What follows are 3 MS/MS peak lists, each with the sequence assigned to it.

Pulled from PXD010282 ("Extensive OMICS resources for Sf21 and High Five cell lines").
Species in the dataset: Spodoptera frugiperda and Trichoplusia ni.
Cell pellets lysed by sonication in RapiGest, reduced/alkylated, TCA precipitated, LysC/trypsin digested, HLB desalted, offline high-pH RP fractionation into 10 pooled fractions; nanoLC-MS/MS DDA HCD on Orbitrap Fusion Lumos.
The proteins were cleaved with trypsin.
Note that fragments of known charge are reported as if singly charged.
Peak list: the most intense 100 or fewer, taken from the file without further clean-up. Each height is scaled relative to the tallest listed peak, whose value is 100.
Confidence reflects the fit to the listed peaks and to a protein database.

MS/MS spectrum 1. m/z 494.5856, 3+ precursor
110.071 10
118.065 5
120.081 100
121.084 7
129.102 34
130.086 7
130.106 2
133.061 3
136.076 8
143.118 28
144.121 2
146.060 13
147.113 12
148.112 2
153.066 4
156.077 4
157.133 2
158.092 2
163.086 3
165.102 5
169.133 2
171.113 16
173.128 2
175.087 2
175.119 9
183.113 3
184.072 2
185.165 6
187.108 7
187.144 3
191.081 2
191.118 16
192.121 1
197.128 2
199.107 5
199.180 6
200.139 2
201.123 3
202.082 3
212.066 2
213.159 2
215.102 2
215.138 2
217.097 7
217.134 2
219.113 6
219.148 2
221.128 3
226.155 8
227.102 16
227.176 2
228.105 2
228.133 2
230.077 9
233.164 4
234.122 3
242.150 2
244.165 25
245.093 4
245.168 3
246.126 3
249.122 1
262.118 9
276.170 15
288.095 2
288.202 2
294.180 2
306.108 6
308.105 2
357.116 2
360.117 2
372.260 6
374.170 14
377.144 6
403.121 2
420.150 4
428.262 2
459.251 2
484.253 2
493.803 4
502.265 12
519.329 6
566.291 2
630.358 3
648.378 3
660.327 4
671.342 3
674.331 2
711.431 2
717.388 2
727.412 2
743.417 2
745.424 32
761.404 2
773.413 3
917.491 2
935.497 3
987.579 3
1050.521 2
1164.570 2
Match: VAFNDW(+3.99)PEFKPK (high, 90%)
Error: -0.1 ppm
Annotation: 120.081 (F immonium), 121.084 (F immonium iso1), 129.102 (y(1)-H2O), 130.086 (y(1)-NH3), 130.106 (y(1)-H2O iso1), 143.118 (a(2)), 144.121 (a(2) iso1), 147.113 (y(1)), 171.113 (b(2)), 191.118 (internal AF-CO), 192.121 (internal AF-CO iso1), 199.107 (internal PE-CO), 202.082 (internal ND-CO), 219.113 (internal AF), 226.155 (y(2)-H2O), 227.102 (internal PE), 228.105 (internal PE iso1), 230.077 (internal ND), 234.122 (internal FN-CO), 244.165 (y(2)), 245.168 (y(2) iso1), 262.118 (internal FN), 276.170 (internal FK), 306.108 (internal DW(+3.99)), 372.260 (y(3)), 374.170 (internal PEF), 377.144 (internal FND), 420.150 (internal NDW(+3.99)), 459.251 (y(7)-H2O++), 502.265 (internal PEFK), 519.329 (y(4)), 630.358 (y(5)-H2O), 727.412 (y(6)-H2O), 745.424 (y(6)), 917.491 (y(7)-H2O), 935.497 (y(7)), 1050.521 (y(8)), 1164.570 (y(9))

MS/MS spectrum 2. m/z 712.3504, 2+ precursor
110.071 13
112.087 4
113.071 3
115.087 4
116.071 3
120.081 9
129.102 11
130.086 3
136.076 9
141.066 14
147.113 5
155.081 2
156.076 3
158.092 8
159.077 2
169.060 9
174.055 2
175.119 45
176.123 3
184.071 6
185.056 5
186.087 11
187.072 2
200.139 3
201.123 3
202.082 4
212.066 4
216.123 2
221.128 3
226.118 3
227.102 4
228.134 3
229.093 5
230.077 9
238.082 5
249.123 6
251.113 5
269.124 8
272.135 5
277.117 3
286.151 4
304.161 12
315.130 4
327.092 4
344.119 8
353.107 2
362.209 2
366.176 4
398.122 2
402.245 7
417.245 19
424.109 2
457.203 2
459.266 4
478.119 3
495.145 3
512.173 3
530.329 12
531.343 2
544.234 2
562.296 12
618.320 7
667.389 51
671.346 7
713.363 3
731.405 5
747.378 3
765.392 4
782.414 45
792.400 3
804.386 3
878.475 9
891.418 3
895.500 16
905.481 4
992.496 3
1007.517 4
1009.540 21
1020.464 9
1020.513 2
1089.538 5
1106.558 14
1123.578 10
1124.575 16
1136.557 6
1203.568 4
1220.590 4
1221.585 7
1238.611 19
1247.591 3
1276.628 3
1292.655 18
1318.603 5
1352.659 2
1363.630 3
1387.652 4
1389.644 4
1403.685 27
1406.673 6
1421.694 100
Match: ANN(+0.98)NNIDHLLER (very high, 98%)
Error: +0.8 ppm
Annotation: 110.071 (H immonium), 112.087 (R-NH3 immonium), 158.092 (a(2)), 169.060 (b(2)-NH3), 175.119 (y(1)), 176.123 (y(1) iso1), 186.087 (b(2)), 200.139 (internal NI-CO), 202.082 (internal NN(+0.98)-CO), 228.134 (internal NI), 229.093 (internal NN), 230.077 (internal NN(+0.98)), 286.151 (y(2)-H2O), 304.161 (y(2)), 344.119 (internal NN(+0.98)N), 366.176 (internal IDH), 417.245 (y(3)), 457.203 (internal N(+0.98)NNI), 512.173 (b(5)-NH3), 530.329 (y(4)), 562.296 (y(9)++), 667.389 (y(5)), 765.392 (y(6)-NH3), 782.414 (y(6)), 878.475 (y(7)-NH3), 895.500 (y(7)), 1009.540 (y(8)), 1106.558 (y(9)-NH3), 1123.578 (y(9)), 1220.590 (y(10)-H2O), 1221.585 (y(10)-NH3), 1238.611 (y(10)), 1352.659 (y(11))

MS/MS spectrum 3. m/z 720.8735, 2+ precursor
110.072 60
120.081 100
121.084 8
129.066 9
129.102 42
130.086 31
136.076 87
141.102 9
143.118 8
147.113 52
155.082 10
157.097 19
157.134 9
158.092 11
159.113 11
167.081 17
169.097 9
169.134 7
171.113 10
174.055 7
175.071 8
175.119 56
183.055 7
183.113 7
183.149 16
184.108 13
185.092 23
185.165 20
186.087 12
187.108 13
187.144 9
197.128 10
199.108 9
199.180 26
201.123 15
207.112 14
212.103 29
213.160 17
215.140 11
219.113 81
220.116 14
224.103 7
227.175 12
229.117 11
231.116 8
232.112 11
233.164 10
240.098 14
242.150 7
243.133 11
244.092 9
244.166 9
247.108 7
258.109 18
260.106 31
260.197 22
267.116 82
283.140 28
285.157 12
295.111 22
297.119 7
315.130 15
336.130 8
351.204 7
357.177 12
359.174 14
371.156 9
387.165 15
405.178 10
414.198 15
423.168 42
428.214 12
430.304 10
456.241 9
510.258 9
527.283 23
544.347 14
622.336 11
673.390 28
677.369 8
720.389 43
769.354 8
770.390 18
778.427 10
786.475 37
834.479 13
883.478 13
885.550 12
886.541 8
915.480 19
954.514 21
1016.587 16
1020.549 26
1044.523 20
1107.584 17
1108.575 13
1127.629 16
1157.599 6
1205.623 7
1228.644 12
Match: YMQMVIENAVIK as its M+2 isotope (high, 90%)
Annotation: 129.102 (y(1)-H2O), 130.086 (y(1)-NH3), 136.076 (Y immonium), 147.113 (y(1)), 260.197 (y(2)), 267.116 (a(2)), 285.157 (internal NAV), 295.111 (b(2)), 297.119 (internal ENA-H2O), 315.130 (internal ENA), 357.177 (internal IEN), 359.174 (internal QMV), 414.198 (internal ENAV), 423.168 (b(3)), 428.214 (internal IENA), 430.304 (y(4)), 544.347 (y(5)), 673.390 (y(6)), 786.475 (y(7)), 885.550 (y(8)), 1016.587 (y(9)), 1127.629 (y(10)-NH3)